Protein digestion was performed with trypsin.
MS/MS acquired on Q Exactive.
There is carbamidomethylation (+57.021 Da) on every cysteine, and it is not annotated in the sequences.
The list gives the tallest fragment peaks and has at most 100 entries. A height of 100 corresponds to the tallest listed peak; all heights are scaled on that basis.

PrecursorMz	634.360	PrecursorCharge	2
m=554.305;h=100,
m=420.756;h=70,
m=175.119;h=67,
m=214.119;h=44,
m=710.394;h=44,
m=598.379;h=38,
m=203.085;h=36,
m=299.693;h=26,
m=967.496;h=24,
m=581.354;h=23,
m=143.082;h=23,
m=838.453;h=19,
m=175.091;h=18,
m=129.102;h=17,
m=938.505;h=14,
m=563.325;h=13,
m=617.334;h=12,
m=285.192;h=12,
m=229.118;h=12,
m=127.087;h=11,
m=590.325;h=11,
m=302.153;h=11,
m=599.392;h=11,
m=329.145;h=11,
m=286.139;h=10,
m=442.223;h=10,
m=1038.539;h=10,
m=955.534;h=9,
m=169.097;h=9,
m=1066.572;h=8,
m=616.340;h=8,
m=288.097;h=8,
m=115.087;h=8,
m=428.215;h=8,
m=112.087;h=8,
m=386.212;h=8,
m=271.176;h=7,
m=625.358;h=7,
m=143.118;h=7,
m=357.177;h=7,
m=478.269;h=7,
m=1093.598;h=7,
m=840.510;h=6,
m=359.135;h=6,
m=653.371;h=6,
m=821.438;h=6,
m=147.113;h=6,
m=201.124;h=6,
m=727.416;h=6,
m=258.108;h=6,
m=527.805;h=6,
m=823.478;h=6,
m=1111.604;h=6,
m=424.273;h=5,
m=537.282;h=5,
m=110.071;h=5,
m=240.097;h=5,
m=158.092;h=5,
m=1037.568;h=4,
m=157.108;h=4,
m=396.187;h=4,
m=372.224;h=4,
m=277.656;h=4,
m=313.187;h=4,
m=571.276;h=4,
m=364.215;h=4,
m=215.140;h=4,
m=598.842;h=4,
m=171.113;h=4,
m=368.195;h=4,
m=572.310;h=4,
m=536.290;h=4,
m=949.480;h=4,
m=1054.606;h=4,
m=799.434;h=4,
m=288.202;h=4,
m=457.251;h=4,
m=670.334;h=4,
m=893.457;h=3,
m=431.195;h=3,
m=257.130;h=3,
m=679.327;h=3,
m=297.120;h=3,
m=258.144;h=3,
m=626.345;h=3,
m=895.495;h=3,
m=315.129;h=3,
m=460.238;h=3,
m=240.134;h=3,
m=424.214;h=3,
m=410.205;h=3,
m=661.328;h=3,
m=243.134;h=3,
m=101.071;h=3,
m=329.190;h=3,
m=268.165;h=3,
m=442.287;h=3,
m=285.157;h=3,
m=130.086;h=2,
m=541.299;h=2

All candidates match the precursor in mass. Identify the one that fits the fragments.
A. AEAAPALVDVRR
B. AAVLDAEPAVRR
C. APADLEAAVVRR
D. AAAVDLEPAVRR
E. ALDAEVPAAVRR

Option D. b and y ions that find a matching peak: 3 for A, 11 for B, 5 for C, 19 for D and 3 for E.

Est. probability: 99%
Explained peaks: 112.087 imm R-NH3; 115.087 a2; 143.082 b2; 143.118 internal AV-CO; 157.108 y1-H2O; 158.092 y1-NH3; 169.097 internal PA; 171.113 internal AV; 175.119 y1; 201.124 internal DL-CO; 214.119 b3; 215.140 internal LE-CO; 229.118 internal DL; 243.134 internal LE; 268.165 internal PAV; 285.192 a4; 286.139 internal AVD; 313.187 b4; 357.177 internal AAVD; 364.215 y6^2; 410.205 b5-H2O; 420.756 y7^2; 428.215 b5; 478.269 y8^2; 527.805 y9^2; 541.299 b6; 563.325 y10^2; 581.354 y5-NH3; 590.325 y11-NH3^2; 598.379 y5; 598.842 y11^2; 625.358 p-H2O^2; 670.334 b7; 710.394 y6-NH3; 727.416 y6; 823.478 y7-NH3; 840.510 y7; 938.505 y8-NH3; 955.534 y8; 1037.568 y9-NH3; 1054.606 y9; 1093.598 b11
Probable second peptide in the scan: AMVEQGVPAGPGR, 2+, precursor 634.82. Ions: 203.085 b2; 302.153 b3; 386.212 y4; 431.195 b4; 457.251 y5; 554.305 y6; 653.371 y7; 838.453 y9; 967.496 y10